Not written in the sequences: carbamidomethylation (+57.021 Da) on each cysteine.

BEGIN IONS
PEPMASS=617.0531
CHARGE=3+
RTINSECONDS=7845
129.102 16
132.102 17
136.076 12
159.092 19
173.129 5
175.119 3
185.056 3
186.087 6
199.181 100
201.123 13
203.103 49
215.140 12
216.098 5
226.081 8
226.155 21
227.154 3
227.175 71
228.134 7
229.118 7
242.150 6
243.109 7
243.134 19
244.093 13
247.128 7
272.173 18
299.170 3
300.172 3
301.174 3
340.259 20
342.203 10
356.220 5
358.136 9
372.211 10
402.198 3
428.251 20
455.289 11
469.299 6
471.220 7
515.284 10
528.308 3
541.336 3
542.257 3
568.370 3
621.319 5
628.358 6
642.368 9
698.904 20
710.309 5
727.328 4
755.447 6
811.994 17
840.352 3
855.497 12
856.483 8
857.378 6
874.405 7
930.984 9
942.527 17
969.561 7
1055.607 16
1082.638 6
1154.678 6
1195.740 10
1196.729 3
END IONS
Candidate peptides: {"LILLLEVLSGEKLPKPS": "confident, 99%"}
Modified residues: none | Calculated monoisotopic mass: 1848.1336 Da | Precursor mass error: +2.1 ppm | Bonds covered: 11 of 16 | Precursor neutral mass: 1848.137 Da | Termini: one end was not made by the enzyme | Stretches of unproven order: G10-K12, P14-K15, P16-S17
Identified fragments:
ion	m/z
a2	199.181
b2	227.175
y2	203.103
PK internal	226.155
y4	428.251
y13^2	698.904
b3	340.259
LE internal	243.134
y9	942.527
y15^2	811.994
y10	1055.607
LS internal	201.123
LE-CO internal	215.140
y8	855.497
LLEV internal	455.289
LEV internal	342.203
y12^2	642.368
EV internal	229.118
y11	1154.678
y14^2	755.447
LLLE internal	469.299
LS-CO internal	173.129
LLE internal	356.220
y10^2	528.308
SGEK internal	402.198
y5	541.336

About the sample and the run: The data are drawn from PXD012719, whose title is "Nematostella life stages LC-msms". Sample: Nematostella vectensis. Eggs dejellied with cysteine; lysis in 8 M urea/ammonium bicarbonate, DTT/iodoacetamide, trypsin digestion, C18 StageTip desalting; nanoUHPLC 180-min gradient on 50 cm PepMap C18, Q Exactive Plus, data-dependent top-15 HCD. Digest: trypsin. Dissociation method: HCD.